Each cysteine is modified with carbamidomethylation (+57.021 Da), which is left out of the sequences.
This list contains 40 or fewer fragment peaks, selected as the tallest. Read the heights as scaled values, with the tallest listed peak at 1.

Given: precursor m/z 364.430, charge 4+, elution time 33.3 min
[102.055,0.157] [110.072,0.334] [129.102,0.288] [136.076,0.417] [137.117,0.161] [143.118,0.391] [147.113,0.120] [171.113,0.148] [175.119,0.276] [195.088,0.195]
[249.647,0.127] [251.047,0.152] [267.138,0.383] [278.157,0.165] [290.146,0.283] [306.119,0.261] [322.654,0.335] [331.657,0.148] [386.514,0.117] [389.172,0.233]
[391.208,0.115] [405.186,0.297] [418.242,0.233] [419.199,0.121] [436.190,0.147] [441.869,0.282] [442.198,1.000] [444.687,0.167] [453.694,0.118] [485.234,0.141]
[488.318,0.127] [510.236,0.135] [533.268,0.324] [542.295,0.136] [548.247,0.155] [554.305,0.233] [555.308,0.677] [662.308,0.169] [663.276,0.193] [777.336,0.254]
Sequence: LQGHLEN[Deamidated]EDKDR, high, 99%
Modified residues: deamidation on N7
Molecular formula: C59H95N19O24
Bond coverage: 9 of 11
Species: Homo sapiens
Peak annotations: 175.119 [y1], 290.146 [y2], 418.242 [y3], 533.268 [y4], 267.138 [y4++], 662.308 [y5], 331.657 [y5++], 777.336 [y6], 389.172 [y6++], 453.694 [y7++], 510.236 [y8++], 405.186 [y10+++], 322.654 [y5-H2O++], 444.687 [y7-H2O++], 419.199 [b4-NH3], 102.055 [imm(E)], 110.072 [imm(H)]

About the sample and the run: Organism: Homo sapiens. Recorded for this sample: material: prostate tissue, FFPE radical prostatectomy; extract: whole cell protein extract, FASP digest; method: super-SILAC spike-in, SAX fractionation, Q Exactive. The peptides come from proteins digested with trypsin. The fragmentation method was HCD.